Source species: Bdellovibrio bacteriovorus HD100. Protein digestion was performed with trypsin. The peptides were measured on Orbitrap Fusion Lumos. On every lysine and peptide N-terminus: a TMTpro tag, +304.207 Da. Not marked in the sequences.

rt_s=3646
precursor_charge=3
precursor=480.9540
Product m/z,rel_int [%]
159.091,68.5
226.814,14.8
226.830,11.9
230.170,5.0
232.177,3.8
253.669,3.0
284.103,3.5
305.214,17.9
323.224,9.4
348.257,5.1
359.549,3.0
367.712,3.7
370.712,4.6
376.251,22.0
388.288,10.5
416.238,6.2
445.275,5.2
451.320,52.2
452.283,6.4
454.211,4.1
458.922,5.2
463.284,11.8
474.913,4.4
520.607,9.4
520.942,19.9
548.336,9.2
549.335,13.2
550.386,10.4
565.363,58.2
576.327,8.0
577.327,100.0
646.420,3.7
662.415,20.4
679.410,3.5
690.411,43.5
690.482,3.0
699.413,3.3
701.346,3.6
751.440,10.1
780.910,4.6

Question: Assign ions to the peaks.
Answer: 451.320: y1; 565.363: y2; 751.440: y3; 376.251: b1; 463.284: b2; 577.327: b3; 690.411: b4; 548.336: y2-NH3; 367.712: y3-NH3 2+; 445.275: b2-H2O; 348.257: a1; 549.335: a3; 662.415: a4; 159.091: imm W; 305.214: whole tag

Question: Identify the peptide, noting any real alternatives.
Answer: ASNLWNK
ID confidence: 98%
Other candidates: -

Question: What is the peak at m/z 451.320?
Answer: The peak at m/z 451.320 comes from y1, that is, the last residue (K), charge 1+.